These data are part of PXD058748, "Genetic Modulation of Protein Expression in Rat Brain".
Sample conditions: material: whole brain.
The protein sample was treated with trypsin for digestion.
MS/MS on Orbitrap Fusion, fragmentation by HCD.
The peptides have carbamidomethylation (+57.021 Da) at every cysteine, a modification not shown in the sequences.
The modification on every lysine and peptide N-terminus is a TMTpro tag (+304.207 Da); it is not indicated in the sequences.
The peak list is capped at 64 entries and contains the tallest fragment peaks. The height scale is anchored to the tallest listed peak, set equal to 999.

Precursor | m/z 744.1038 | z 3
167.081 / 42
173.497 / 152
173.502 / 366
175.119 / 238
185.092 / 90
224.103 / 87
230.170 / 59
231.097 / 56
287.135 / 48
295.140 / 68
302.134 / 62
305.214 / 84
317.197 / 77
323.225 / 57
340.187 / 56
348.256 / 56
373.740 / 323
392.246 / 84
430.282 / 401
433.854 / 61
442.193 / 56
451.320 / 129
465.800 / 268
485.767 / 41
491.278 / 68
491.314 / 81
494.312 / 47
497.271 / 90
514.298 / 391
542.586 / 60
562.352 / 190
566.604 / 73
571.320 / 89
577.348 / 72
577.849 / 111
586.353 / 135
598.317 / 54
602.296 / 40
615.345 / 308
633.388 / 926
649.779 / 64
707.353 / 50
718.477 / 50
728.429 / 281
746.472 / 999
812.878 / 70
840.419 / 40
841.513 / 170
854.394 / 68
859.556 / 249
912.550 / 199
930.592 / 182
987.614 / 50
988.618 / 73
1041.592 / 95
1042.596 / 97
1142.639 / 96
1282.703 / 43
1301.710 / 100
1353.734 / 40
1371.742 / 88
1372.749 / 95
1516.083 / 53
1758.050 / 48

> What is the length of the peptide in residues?
Length: 19 residues.

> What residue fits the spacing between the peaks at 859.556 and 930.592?
Observed difference: 71.036. Matching residue: alanine (A). Residue mass: 71.037.

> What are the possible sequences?
SVAALLAGTTEAILTPLER
Chance of being right: 0.99

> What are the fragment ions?
175.119 is y1, 514.298 is y4, 615.345 is y5, 728.429 is y6, 841.513 is y7, 912.550 is y8, 1041.592 is y9, 1142.639 is y10, 1371.742 is y13, 392.246 is b1, 491.314 is b2, 562.352 is b3, 633.388 is b4, 746.472 is b5, 859.556 is b6, 930.592 is b7, 987.614 is b8, 287.135 is y2-NH3, 497.271 is y4-NH3, 598.317 is y5-NH3, 1282.703 is y12-H2O, 1353.734 is y13-H2O, 718.477 is a5, 231.097 is int TE, 302.134 is int TEA, 340.187 is int PLE, 305.214 is whole tag, 1042.596 is y9 isotope, 1372.749 is y13 isotope

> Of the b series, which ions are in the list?
b1, b2, b3, b4, b5, b6, b7 and b8.